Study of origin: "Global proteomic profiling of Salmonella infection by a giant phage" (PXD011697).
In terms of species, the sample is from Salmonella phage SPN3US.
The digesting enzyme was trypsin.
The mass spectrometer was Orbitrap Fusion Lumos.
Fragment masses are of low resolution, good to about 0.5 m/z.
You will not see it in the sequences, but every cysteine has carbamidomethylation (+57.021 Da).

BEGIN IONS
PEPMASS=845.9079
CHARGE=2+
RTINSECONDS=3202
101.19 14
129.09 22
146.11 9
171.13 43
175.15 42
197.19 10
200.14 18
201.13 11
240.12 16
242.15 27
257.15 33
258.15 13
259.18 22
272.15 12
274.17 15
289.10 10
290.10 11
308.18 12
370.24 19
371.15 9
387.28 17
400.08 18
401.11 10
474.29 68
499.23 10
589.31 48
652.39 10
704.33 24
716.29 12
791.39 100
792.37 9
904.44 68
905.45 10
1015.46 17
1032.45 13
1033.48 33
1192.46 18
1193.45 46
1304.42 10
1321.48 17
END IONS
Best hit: LGAQQ[Deamidated]CQLSDDSLVR
Confidence: more likely than not
Other contenders: LGAQQCQ[Deamidated]LSDDSLVR (less likely); LGAQ[Deamidated]QCQLSDDSLVR (less likely)
The peaks do not settle the modification site.
Ion assignments (best match): b2+ (171.13), y1+ (175.15), b3+ (242.15), y2-NH3+ (257.15), y2+ (274.17), b4+ or y3-NH3+ (370.24), y3+ (387.28), y4+ (474.29), b5+ (499.23), y5+ (589.31), y11-H2O++ (652.39), y6+ (704.33), y12-H2O++ (716.29), y7+ (791.39), y7+ M+1 (792.37), y8+ (904.44), y8+ M+1 (905.45), y9-NH3+ (1015.46), y9+ (1032.45), y10+ (1192.46), y11+ (1321.48)